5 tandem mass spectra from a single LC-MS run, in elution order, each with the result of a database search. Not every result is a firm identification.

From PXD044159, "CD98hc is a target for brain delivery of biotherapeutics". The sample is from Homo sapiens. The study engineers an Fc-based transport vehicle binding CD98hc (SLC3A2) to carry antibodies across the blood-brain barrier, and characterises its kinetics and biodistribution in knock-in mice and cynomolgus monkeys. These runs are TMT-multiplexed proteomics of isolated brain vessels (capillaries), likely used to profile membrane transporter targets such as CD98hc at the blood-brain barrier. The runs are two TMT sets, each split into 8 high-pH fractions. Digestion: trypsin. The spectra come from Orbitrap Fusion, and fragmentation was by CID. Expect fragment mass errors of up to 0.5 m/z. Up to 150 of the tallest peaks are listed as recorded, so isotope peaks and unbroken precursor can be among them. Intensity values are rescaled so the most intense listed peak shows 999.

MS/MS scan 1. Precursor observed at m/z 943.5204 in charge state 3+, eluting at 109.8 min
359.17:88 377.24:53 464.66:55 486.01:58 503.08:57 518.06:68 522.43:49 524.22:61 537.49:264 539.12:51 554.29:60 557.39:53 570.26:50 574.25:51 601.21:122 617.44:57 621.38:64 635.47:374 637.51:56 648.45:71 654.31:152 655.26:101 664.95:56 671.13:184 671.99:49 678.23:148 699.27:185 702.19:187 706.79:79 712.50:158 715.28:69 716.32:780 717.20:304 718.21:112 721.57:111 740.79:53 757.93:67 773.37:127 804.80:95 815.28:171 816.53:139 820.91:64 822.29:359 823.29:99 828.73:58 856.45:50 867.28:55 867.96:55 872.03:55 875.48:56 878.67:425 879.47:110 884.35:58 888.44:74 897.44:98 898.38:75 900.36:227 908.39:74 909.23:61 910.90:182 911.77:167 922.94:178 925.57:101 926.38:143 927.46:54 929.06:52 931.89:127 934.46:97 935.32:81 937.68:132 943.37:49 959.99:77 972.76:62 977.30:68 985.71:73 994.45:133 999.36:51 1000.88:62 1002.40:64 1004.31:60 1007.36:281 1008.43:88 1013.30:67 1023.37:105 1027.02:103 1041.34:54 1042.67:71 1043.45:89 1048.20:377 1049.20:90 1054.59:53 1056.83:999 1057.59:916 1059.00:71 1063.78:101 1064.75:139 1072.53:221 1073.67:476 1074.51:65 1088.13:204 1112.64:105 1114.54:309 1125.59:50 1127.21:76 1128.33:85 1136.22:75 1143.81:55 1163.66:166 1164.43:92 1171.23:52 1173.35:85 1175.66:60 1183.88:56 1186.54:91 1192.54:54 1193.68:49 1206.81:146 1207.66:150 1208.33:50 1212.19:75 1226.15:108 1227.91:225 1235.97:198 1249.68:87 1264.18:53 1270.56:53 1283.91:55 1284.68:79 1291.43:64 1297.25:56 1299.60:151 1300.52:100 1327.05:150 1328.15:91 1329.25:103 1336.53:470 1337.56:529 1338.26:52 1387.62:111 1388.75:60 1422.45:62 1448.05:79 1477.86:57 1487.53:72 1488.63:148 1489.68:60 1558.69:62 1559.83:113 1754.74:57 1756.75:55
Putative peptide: (tmt)-EIEDK(tmt)PVATSN(deam)IQELQAQISR
Conf.: fairly confident
Mass error: +2.1 ppm
Share of listed intensity explained: 40%
Bond coverage: 14 of 20
Source protein: Nesprin-1 (SYNE1, Q8NF91)
Residues the ladder does not order: I2-E3, P6-V7, S10-N11, Q13-E14, I19-R21
Interpreted peaks:
574.25,y5+
702.19,y6+
815.28,y7+
1072.53,y9+
1387.62,y12+
1488.63,y13+
1559.83,y14+
878.67,y16++
1056.83,y17++
1114.54,y18++
1235.97,y20++
359.17,b1+
601.21,b3+
716.32,b4+
1073.67,b5+
537.49,b5++
635.47,b7++
671.13,b8++
721.57,b9++
822.29,b11++
1007.36,b14++
1128.33,b16++
1163.66,b17++
1227.91,b18++
926.38,y8-H2O+
1048.20,y17-H2O++
937.68,parent-H2O+++
717.20,b4+ isotope
1074.51,b5+ isotope
1388.75,y12+ isotope
1489.68,y13+ isotope

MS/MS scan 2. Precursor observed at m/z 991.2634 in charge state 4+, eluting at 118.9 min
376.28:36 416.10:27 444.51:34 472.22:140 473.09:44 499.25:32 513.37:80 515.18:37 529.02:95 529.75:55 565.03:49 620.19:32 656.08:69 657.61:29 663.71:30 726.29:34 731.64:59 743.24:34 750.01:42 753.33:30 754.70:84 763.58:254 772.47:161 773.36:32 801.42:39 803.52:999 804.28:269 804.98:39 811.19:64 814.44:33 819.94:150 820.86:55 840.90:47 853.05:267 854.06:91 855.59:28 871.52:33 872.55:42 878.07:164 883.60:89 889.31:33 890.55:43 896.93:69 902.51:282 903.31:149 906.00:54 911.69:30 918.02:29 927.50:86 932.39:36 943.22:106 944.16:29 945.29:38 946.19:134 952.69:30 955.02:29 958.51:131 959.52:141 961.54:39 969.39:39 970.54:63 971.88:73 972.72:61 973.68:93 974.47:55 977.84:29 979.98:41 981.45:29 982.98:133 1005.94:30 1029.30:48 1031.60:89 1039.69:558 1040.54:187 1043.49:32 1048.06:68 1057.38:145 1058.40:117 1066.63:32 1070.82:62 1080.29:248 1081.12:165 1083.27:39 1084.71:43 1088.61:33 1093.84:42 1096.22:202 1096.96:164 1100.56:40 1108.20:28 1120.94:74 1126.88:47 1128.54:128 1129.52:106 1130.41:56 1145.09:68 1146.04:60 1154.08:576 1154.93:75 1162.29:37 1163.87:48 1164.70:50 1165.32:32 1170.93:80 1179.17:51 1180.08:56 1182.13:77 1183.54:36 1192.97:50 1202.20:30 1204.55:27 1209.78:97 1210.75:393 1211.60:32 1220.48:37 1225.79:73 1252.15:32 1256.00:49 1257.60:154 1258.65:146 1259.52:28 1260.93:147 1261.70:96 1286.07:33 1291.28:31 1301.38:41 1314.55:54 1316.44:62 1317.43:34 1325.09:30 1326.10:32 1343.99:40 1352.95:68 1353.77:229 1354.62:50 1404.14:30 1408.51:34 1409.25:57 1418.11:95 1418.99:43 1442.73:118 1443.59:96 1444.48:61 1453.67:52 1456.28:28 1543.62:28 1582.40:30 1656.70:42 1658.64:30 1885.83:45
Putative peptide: (tmt)-IEPSSSQVAEGQTLDLNC(cam)VVPGQ(deam)SHAQVTWHK(tmt)
Conf.: tentative
Alternative assignments: (tmt)-IEPSSSQVAEGQTLDLNC(cam)VVPGQSHAQ(deam)VTWHK(tmt) - tentative
Interpreted peaks under the best match:
376.28,y1+
513.37,y2+
803.52,y12++
853.05,y13++
1039.69,y16++
1096.22,y17++
1154.08,y18++
1260.93,y20++
883.60,y21+++
1418.11,y23++
472.22,b2+
743.24,b5+
958.51,b7+
1057.38,b8+
1128.54,b9+
1257.60,b10+
1314.55,b11+
1442.73,b12+
1543.62,b13+
772.47,b13++
1656.70,b14+
943.22,b16++
1080.29,b18++
902.51,y14++ or y22+++
473.09,b2+ isotope
1058.40,b8+ isotope
1258.65,b10+ isotope
1443.59,b12+ isotope

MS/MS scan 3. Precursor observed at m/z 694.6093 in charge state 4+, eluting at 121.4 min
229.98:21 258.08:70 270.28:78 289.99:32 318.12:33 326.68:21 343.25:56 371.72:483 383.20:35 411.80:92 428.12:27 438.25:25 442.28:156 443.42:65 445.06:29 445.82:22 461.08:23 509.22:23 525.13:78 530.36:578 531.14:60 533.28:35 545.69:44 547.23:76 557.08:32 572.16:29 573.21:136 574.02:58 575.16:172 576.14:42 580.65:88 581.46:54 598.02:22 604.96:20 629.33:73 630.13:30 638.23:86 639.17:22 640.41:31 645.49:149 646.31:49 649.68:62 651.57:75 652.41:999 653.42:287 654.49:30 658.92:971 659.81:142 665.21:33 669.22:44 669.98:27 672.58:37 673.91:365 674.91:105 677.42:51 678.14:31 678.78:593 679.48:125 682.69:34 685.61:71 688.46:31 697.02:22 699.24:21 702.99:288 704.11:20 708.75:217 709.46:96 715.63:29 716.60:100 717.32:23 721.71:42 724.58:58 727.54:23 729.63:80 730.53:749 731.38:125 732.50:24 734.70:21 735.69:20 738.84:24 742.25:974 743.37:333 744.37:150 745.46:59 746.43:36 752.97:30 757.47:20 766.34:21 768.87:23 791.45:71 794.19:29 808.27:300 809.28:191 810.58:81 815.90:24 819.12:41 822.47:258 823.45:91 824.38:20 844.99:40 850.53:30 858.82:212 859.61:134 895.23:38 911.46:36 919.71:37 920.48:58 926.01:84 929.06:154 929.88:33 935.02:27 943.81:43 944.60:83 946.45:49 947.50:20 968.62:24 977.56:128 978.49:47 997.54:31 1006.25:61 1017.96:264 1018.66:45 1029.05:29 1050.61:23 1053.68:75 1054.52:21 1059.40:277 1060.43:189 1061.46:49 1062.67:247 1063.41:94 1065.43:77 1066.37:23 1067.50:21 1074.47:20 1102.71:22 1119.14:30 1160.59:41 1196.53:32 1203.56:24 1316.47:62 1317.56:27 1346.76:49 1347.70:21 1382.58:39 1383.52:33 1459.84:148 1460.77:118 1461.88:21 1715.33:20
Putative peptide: (tmt)-IVPLP(ox)GPP(ox)GAEGLP(ox)GSP(ox)GFP(ox)GPQGDR
Conf.: leaning
Interpreted peaks:
572.16,y5+
629.33,y6+
742.25,y7+
371.72,y7++
946.45,y9+
1059.40,y10+
530.36,y10++
1203.56,y12+
1316.47,y13+
658.92,y13++
808.27,y16++
929.06,y19++
977.56,y20++
1062.67,y22++
1119.14,y23++
343.25,b1+
442.28,b2+
652.41,b4+
822.47,b6+
411.80,b6++
1160.59,b10+
645.49,b11++
1346.76,b12+
673.91,b12++
1459.84,b13+
730.53,b13++
858.82,b16++
1017.96,b19++
443.42,b2+ isotope
653.42,b4+ isotope
743.37,y7+ isotope
823.45,b6+ isotope
947.50,y9+ isotope
1060.43,y10+ isotope
1317.56,y13+ isotope
1347.70,b12+ isotope
1460.77,b13+ isotope

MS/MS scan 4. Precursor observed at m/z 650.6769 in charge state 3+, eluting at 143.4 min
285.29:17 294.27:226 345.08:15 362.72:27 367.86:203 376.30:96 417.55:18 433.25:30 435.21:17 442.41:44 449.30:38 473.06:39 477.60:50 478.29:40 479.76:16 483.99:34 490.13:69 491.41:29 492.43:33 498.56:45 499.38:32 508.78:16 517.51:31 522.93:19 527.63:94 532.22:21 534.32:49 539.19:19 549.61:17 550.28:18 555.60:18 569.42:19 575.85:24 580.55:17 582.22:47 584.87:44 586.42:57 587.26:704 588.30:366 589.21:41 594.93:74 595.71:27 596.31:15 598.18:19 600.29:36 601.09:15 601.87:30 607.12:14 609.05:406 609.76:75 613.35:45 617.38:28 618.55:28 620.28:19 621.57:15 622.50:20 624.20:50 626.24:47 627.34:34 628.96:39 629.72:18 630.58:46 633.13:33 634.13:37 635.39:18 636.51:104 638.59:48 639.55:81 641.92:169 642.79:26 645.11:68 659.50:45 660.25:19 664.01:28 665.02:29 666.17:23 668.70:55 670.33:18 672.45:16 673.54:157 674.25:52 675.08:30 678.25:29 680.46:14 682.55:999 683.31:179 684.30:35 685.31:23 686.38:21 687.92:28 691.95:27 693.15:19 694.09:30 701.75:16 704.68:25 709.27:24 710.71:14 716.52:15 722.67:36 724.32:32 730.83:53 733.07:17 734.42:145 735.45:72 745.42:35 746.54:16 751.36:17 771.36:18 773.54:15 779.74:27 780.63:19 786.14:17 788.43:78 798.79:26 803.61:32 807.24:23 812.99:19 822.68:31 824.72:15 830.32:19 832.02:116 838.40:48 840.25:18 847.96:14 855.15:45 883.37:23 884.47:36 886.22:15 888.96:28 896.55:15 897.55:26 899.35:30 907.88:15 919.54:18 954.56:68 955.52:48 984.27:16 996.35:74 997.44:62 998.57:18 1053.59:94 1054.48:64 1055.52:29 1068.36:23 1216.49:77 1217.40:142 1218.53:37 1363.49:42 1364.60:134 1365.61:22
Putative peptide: HSDELTSLLGYFPNK(tmt)
Conf.: confident
Mass error: -0.4 ppm
Share of listed intensity explained: 47%
Bond coverage: 7 of 14
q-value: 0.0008
Source protein: DNA repair protein RAD50 (RAD50, Q92878)
Residues the ladder does not order: H1-L5, T6-L8, P13-N14
Interpreted peaks:
376.30,y1+
587.26,y3+
294.27,y3++
734.42,y4+
367.86,y4++
897.55,y5+
954.56,y6+
582.22,b5+
883.37,b8+
996.35,b9+
1053.59,b10+
527.63,b10++
1216.49,b11+
609.05,b11++
1363.49,b12+
682.55,b12++
673.54,b12-H2O++
588.30,y3+ isotope
735.45,y4+ isotope
955.52,y6+ isotope
1054.48,b10+ isotope

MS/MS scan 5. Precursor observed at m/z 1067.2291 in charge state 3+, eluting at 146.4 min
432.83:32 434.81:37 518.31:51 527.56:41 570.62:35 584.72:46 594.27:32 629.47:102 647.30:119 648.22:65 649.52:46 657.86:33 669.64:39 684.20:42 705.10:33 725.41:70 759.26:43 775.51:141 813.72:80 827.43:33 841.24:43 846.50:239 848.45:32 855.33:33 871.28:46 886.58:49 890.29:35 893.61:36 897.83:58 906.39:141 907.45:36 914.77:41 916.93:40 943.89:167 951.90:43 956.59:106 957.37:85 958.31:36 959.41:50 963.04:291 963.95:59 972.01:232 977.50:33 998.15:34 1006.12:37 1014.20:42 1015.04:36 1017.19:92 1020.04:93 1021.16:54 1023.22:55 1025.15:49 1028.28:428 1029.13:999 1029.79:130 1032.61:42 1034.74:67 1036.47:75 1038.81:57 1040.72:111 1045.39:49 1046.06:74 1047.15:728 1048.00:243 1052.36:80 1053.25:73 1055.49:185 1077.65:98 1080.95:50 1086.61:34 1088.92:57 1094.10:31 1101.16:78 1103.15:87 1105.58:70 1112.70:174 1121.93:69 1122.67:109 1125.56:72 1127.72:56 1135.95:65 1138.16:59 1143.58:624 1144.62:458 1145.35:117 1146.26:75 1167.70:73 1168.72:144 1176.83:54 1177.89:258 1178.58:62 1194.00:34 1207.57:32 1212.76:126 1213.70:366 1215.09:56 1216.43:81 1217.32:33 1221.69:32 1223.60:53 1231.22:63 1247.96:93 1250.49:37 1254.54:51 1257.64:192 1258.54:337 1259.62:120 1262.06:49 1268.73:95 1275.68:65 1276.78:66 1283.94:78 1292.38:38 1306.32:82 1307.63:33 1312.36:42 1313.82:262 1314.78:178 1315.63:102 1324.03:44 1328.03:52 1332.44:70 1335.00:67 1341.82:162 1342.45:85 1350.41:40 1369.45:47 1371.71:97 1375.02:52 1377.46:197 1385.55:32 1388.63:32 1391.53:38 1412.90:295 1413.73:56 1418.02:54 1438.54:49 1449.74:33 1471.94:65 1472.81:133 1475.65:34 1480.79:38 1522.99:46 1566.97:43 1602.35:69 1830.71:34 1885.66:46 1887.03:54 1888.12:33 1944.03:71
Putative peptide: (tmt)-HDPTFEPLFPSETTLN(deam)PSLAQEAAK(tmt)
Conf.: tentative
Interpreted peaks:
518.31,y3+
647.30,y4+
775.51,y5+
846.50,y6+
1143.58,y9+
1258.54,y10+
1371.71,y11+
1472.81,y12+
1887.03,y16+
943.89,y16++
1122.67,y19++
827.43,b5+
956.59,b6+
1313.82,b9+
1029.13,b16++
1077.65,b17++
1177.89,b19++
1341.82,b22++
1377.46,b23++
1412.90,b24++
629.47,y4-H2O+
1020.04,b16-H2O++
1168.72,b19-H2O++
648.22,y4+ isotope
1144.62,y9+ isotope
1259.62,y10+ isotope
1314.78,b9+ isotope
1888.12,y16+ isotope